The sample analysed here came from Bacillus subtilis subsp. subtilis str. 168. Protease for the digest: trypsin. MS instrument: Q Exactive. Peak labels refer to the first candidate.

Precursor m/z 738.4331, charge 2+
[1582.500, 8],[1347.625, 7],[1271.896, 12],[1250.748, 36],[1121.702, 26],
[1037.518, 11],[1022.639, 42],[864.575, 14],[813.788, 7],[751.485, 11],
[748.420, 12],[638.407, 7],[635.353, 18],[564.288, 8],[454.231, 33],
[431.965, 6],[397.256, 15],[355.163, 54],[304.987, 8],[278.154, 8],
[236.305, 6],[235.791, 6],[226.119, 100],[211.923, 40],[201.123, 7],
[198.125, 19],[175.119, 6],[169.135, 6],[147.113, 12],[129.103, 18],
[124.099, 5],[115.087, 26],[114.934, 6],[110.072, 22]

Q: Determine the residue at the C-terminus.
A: Lysine (K)

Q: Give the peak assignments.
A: 110.07 (H immonium) | 129.10 (y1-H2O) | 147.11 (y1) | 198.13 (a2) | 226.12 (b2) | 355.16 (b3) | 397.26 (y3) | 454.23 (b4) | 638.41 (y5) | 751.49 (y6) | 864.58 (y7) | 1022.64 (y9) | 1121.70 (y10) | 1250.75 (y11)

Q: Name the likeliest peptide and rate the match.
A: PQEVSAIILQHLK (0.99)